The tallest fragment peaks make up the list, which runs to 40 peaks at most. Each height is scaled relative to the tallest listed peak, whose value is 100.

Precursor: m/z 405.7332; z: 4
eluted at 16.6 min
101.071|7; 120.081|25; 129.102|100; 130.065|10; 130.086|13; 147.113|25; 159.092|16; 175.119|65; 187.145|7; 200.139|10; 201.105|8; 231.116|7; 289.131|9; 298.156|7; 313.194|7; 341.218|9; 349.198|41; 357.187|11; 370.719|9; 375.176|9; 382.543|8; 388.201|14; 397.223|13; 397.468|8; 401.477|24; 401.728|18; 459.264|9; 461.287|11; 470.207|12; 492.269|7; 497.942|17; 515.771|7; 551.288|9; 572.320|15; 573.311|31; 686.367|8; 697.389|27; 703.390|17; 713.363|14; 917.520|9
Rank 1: KFAKPMTLNQWKK
Confidence: 0.99
Modifications: none
Explained intensity: 52%
Cleavages seen: 6 of 12
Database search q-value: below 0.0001
Source protein: PDZ domain-containing protein (Amuc_2107, B2UPN8)
Species: Akkermansia muciniphila
Order taken from the database: F2-K4, P5-M6, T7-L8, N9-Q10, W11-K12
Fragment assignments: 101.071 = immonium Q, 120.081 = immonium F, 129.102 = y1-H2O, 130.086 = y1-NH3, 147.113 = y1, 159.092 = immonium W, 382.543 = y9(3+), 401.477 = prec-NH3(4+), 401.728 = prec-NH3(4+) 13C, 459.264 = b8(2+), 461.287 = y3, 497.942 = y12(3+), 572.320 = y4-NH3, 573.311 = y9(2+), 686.367 = b6-NH3, 703.390 = b6, 917.520 = b8

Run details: The sample comes from Akkermansia muciniphila ATCC BAA-835. Conditions of this sample: strain: MucT (ATCC BAA-835); material: cells; medium: basal medium; treatment: vehicle control; time: 12 h. Enzymatic digestion was performed using trypsin. Acquired on Orbitrap Exploris 480 with HCD.